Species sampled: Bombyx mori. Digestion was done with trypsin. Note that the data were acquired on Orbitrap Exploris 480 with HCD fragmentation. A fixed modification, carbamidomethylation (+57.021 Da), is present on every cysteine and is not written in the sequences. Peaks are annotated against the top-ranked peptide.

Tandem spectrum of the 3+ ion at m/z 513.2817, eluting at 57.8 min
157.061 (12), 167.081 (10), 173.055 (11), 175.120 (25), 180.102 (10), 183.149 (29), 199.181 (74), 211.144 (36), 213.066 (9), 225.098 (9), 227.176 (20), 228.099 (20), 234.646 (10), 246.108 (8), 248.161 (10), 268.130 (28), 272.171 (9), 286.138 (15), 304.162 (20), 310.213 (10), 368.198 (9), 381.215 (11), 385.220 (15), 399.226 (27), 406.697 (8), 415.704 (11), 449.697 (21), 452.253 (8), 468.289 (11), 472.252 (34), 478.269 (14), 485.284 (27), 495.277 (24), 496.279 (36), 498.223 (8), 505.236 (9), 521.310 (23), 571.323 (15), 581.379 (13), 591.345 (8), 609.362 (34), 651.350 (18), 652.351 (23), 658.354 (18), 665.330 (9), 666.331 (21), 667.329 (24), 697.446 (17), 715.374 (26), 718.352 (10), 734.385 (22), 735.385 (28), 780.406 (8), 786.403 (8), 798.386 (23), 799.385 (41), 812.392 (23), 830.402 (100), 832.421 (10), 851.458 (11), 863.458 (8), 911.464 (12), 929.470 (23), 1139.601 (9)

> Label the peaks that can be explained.
y2 +TK: 248.161
y3 +H: 385.220
y4 +S: 472.252
y5 +V: 571.323
y6 +S: 658.354
y7 +G: 715.374
y8 +N[Deamidated]: 830.402
y8 2+: 415.704
y9 +V: 929.470
y11 +PL: 1139.601
b2 +LP: 211.144
b4 +ST: 399.226
b5 +P: 496.279
b6 +L: 609.362
y3-NH3: 368.198
y8-H2O: 812.392
y8-H2O 2+: 406.697
y9-H2O: 911.464
b4-H2O: 381.215
b5-H2O: 478.269
b6-H2O: 591.345
b9-NH3: 863.458
a2: 183.149
int. N[Deamidated]G: 173.055
int. SH: 225.098
int. PST-H2O: 268.130
int. PST: 286.138
int. PLV: 310.213

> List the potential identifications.
LPSTPLVN[Deamidated]GSVSHTK
Estimated confidence: 0.98

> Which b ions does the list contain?
b2, b4, b5 and b6.